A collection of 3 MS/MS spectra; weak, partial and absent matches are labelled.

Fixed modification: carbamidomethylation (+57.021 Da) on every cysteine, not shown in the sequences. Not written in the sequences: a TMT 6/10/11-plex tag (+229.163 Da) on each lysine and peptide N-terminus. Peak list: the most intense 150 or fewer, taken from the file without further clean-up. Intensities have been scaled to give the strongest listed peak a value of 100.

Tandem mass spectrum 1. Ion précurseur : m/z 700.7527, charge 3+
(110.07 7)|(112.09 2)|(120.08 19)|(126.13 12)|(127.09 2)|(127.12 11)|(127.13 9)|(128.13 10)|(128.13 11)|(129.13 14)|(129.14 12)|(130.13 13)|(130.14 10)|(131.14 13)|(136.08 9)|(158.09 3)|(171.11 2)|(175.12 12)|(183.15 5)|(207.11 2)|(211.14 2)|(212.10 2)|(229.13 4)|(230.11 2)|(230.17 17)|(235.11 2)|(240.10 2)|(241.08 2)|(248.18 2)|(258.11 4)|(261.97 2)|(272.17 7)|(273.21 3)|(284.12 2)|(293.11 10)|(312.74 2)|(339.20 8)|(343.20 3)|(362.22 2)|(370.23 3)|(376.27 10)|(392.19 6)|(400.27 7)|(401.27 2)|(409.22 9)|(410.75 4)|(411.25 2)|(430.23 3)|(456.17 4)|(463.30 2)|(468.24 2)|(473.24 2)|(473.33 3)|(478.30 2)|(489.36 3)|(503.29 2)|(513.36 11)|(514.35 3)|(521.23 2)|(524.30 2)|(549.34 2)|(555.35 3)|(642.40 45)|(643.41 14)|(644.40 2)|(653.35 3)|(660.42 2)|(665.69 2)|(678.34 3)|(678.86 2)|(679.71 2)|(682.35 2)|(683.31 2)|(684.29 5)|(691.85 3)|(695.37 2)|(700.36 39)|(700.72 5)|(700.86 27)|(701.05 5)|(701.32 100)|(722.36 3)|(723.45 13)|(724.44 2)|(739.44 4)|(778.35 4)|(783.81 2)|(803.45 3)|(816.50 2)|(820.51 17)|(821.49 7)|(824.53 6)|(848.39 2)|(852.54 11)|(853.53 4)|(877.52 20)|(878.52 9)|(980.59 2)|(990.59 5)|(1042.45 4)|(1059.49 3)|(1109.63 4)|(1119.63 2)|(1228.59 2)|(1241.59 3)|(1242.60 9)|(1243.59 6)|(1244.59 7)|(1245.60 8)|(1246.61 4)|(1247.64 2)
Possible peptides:
* GLLEPLQELGPPALVAPR selected as M+1 (99%)
Backbone bonds with an ion: 14 of 17
Taxon: Homo sapiens
Observed mass: 2099.236 Da (M+1 peak)
Peak annotations: 112.09: imm R-NH3, 126.13: reporter ion, 127.12: reporter ion, 127.13: reporter ion, 128.13: reporter ion, 128.13: reporter ion, 129.13: reporter ion, 129.14: reporter ion, 130.13: reporter ion, 130.14: reporter ion, 131.14: reporter ion, 158.09: y1-NH3, 175.12: y1, 230.17: whole tag, 272.17: y2, 339.20: PLQ internal, 343.20: y3, 362.22: y7++, 400.27: b2, 401.27: b2 isotope, 410.75: y8++, 411.25: y8++ isotope, 468.24: EPLQ internal, 478.30: PPALV internal, 513.36: b3, 549.34: PPALVA internal, 555.35: y5, 642.40: b4, 643.41: b4 isotope, 723.45: y7, 739.44: b5, 820.51: y8, 852.54: b6, 853.53: b6 isotope, 877.52: y9, 878.52: y9 isotope, 980.59: b7, 990.59: y10, 1109.63: b8, 1119.63: y11

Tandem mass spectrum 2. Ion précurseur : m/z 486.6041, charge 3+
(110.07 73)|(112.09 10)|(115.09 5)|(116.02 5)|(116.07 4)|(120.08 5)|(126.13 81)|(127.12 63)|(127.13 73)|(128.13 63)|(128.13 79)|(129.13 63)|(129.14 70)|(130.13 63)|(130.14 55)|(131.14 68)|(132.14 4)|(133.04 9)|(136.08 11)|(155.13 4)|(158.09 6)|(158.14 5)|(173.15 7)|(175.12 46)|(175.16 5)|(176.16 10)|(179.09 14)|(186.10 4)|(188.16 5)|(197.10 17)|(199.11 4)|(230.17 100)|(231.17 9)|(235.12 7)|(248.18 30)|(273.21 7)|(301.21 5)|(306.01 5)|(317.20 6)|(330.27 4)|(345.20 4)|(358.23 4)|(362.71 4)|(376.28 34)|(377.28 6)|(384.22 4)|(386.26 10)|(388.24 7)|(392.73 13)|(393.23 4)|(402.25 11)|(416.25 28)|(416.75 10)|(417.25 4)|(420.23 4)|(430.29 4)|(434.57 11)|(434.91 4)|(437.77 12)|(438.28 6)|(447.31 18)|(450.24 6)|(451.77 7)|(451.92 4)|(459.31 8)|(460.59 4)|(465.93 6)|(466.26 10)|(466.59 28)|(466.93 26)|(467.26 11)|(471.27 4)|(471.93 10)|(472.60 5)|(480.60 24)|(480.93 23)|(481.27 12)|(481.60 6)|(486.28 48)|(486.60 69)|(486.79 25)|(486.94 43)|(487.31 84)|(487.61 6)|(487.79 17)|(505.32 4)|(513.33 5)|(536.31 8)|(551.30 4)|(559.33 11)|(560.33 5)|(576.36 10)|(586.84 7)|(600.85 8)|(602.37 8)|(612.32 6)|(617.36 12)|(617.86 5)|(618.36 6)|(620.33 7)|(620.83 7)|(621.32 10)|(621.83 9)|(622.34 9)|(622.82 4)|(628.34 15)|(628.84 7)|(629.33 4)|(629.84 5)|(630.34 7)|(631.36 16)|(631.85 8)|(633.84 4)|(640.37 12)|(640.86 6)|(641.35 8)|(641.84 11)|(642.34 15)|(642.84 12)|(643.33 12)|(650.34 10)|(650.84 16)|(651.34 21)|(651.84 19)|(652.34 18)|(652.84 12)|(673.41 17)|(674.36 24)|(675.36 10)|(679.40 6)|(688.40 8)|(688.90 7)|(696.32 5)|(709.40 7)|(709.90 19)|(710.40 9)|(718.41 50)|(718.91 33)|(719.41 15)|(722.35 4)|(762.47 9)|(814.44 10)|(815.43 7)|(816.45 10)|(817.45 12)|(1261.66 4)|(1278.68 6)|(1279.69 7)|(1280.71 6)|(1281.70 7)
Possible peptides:
* SLEDKTER + a sodium ion in place of a proton (+21.982 Da) (site open) (40%)
Observed mass: 1456.790 Da
Peak annotations: 112.09: imm R-NH3, 126.13: reporter ion, 127.12: reporter ion, 127.13: reporter ion, 128.13: reporter ion, 128.13: reporter ion, 129.13: reporter ion, 129.14: reporter ion, 130.13: reporter ion, 130.14: reporter ion, 131.14: reporter ion, 132.14: reporter ion isotope, 158.09: y1-NH3, 175.12: y1, 230.17: whole tag, 231.17: whole tag isotope, 317.20: b1, 384.22: y4-NH3++, 392.73: y4++, 393.23: y4++ isotope, 430.29: b2, 450.24: y5++, 480.60: parent-H2O+++, 480.93: parent-H2O+++ isotope, 481.27: parent-H2O+++ 2nd isotope, 481.60: parent-H2O+++ 3rd isotope, 486.60: parent+++, 486.94: parent+++ isotope, 559.33: b3, 560.33: b3 isotope, 633.84: b7-NH3++, 674.36: b4, 675.36: b4 isotope

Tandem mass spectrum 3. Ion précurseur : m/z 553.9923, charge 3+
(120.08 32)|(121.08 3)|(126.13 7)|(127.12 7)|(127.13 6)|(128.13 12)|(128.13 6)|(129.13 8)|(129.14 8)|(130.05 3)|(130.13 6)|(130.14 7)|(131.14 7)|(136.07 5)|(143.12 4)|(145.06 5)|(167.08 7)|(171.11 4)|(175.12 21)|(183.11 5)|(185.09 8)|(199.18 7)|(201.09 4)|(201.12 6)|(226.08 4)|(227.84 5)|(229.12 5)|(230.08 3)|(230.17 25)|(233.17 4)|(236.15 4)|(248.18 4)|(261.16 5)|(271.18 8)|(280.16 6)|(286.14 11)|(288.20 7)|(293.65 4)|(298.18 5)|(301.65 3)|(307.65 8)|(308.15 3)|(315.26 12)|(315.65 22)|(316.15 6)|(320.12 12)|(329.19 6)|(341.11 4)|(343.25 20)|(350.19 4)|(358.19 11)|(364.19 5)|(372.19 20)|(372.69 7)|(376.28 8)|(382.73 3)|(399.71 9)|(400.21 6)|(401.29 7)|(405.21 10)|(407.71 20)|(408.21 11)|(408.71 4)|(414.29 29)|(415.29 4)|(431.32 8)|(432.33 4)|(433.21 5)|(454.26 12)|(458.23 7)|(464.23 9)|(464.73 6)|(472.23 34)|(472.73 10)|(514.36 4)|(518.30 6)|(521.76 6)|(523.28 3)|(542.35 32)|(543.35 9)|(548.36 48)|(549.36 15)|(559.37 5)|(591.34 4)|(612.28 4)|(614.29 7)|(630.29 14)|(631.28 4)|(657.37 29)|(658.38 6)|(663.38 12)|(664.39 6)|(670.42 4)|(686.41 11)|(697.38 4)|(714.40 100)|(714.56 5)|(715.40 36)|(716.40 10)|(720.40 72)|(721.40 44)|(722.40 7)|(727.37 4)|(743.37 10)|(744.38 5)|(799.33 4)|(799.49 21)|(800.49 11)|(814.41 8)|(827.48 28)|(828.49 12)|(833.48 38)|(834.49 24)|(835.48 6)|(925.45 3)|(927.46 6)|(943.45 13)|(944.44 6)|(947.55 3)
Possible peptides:
* IAQN[Deamidated]GILGDFIIR (99%)
Backbone bonds with an ion: 12 of 12
Taxon: Homo sapiens
Observed mass: 1658.955 Da
Peak annotations: 120.08: imm F, 121.08: imm F isotope, 126.13: reporter ion, 127.12: reporter ion, 127.13: reporter ion, 128.13: reporter ion, 128.13: reporter ion, 129.13: reporter ion, 129.14: reporter ion, 130.13: reporter ion, 130.14: reporter ion, 131.14: reporter ion, 143.12: GI-CO internal, 171.11: GI internal, 175.12: y1, 230.17: whole tag, 233.17: FI-CO internal, 261.16: FI internal, 271.18: y2-NH3, 286.14: N[Deamidated]GI internal, 288.20: y2, 315.26: a1, 320.12: GDF internal, 343.25: b1, 401.29: y3, 414.29: b2, 415.29: b2 isotope, 514.36: a3, 542.35: b3, 543.35: b3 isotope, 548.36: y4, 549.36: y4 isotope, 657.37: b4, 663.38: y5, 664.39: y5 isotope, 686.41: a5, 714.40: b5, 715.40: b5 isotope, 716.40: b5 2nd isotope, 720.40: y6, 721.40: y6 isotope, 722.40: y6 2nd isotope, 799.49: a6, 800.49: a6 isotope, 827.48: b6, 828.49: b6 isotope, 833.48: y7, 834.49: y7 isotope

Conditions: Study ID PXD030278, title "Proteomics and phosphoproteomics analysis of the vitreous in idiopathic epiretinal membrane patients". Species sampled: Homo sapiens. Digested with trypsin. Spectra were recorded on Orbitrap Exploris 480 using HCD fragmentation.